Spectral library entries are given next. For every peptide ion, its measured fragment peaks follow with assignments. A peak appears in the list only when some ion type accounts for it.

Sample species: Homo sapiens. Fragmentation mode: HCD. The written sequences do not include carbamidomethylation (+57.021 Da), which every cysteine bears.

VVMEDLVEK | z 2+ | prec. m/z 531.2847
129.1030 2 y1-H2O
147.1134 3 y1
171.1499 85 a2
199.1451 29 b2
203.1215 4 int VM-CO
213.1609 2 int LV
229.1179 2 int DL
231.1178 2 int VM
233.0976 3 int ME-CO
258.1455 11 y2-H2O
261.0916 2 int ME
276.1557 13 y2
358.1606 4 int EDL
375.2257 10 y3
376.1189 22 int MED
457.2287 3 int EDLV
475.1886 2 int VMED
488.3107 10 y4
489.2043 13 int MEDL
603.3352 14 y5
732.3799 28 y6
863.4193 100 y7
962.4872 16 y8
How sure: secure

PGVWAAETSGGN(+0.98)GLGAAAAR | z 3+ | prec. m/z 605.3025
143.0838 3 int AA
143.1201 13 int GL-CO
155.0835 10 b2
161.0953 3 int TS-CO
171.0791 7 int TS-H2O
171.1154 4 int GL
175.1217 14 y1
189.0895 3 int TS
200.1056 3 int GAA
254.1536 9 b3
285.1602 15 int AAAA
317.1976 4 y3
388.2350 19 y4
459.2760 16 y5
511.2753 10 b5
516.2961 100 y6
582.3130 10 b6
629.3842 7 y7
686.4045 11 y8
711.3535 8 b7
794.3884 3 b8-H2O
801.4302 3 y9
812.4081 3 b8
858.4552 3 y10
915.4742 7 y11
1185.5306 11 b13
How sure: secure

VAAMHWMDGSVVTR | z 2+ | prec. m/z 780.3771
110.0717 22 H immonium
159.0922 3 W immonium
171.1128 18 b2
175.1191 14 y1
241.1112 3 int MH-CO
242.1497 34 b3
269.1065 5 int MH
276.1689 3 y2
296.1501 4 int HW-CO
324.1470 5 int HW
340.1434 11 int AMH
411.1808 4 int AAMH
482.2552 23 a5
510.2517 28 b5
585.2795 3 y10-H2O++
594.2853 45 y10++
618.3574 54 y6
659.8030 4 y11++
660.3103 5 y11++ isotope
695.3243 6 y12++
696.3276 14 b6
730.8420 14 y13++
733.3876 28 y7
864.4240 64 y8
1050.5009 100 y9
1187.5640 40 y10
How sure: secure